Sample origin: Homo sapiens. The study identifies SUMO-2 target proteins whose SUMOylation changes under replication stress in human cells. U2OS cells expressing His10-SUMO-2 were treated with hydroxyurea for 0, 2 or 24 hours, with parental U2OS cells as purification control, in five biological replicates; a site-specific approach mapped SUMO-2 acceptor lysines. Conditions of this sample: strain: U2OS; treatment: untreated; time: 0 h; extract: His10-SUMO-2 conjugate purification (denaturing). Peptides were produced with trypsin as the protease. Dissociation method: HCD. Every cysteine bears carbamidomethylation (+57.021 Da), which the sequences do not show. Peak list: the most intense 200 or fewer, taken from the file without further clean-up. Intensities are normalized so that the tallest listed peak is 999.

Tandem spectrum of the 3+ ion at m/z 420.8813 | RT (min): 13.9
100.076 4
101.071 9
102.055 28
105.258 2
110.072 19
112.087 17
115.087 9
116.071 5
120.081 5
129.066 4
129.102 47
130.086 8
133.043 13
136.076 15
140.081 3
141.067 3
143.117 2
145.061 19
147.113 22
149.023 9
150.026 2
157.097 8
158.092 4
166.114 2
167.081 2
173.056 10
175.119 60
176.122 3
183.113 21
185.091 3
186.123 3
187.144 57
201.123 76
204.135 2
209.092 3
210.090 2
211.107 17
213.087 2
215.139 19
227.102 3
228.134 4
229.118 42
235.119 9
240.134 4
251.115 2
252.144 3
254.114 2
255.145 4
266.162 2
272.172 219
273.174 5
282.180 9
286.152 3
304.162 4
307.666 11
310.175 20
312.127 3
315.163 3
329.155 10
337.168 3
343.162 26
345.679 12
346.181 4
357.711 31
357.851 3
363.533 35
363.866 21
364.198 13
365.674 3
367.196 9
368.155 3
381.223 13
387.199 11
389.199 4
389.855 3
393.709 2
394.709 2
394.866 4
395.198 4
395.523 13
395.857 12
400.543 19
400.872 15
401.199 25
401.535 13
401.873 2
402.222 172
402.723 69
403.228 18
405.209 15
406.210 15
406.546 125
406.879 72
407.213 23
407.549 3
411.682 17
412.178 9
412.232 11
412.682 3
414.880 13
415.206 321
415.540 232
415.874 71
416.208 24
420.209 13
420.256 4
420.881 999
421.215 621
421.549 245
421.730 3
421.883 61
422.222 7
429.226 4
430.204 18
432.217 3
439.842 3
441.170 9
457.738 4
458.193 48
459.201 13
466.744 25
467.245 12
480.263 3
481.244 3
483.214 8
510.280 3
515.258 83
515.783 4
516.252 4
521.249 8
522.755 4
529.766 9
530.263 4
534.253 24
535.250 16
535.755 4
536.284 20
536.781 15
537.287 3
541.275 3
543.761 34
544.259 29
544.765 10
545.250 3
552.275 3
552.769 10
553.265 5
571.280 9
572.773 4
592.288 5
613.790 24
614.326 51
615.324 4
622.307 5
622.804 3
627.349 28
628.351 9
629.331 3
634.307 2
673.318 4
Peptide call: [+43.0058]-EREIRETER [0.99]
Modifications: carbamylation on the N-terminus
Chemical formula: C49H85N19O20
Calculated monoisotopic mass: 1259.6218 Da
Precursor error: +0.2 ppm
Cleavages seen: 8 of 8
From protein: Scaffold attachment factor B2 (SAFB2, Q14151)
Location: 630-638
Species: Homo sapiens
Peak labels: immonium E 102.055; immonium R-NH3 112.087; a1 145.061; y1-NH3 158.092; b1 173.056; y1 175.119; y1 13C 176.122; y2-H2O 286.152; y2 304.162; b2-NH3 312.127; b2 329.155; y5-NH3^2+ 337.168; y5^2+ 345.679; y5^2+ 13C 346.181; y8^3+ 363.533; y8^3+ 13C 363.866; y8^3+ 13C2 364.198; y3-H2O 387.199; y6-NH3^2+ 393.709; y6^2+ 402.222; y6^2+ 13C 402.723; y6^2+ 13C2 403.228; y3 405.209; precursor-H2O^3+ 414.880; precursor-NH3^3+ 415.206; precursor-NH3^3+ 13C 415.540; precursor-NH3^3+ 13C2 415.874; precursor-NH3^3+ 13C3 416.208; precursor^3+ 420.881; precursor^3+ 13C 421.215; precursor^3+ 13C2 421.549; precursor^3+ 13C3 421.883; a3 430.204; b3-NH3 441.170; y7-H2O^2+ 457.738; b3 458.193; b3 13C 459.201; y7^2+ 466.744; y7^2+ 13C 467.245; y4 534.253; y8-NH3^2+ 536.284; y8-NH3^2+ 13C 536.781; y8-NH3^2+ 13C2 537.287; b8^2+ 543.761; b8^2+ 13C 544.259; b8^2+ 13C2 544.765; b4 571.280; y5-NH3 673.318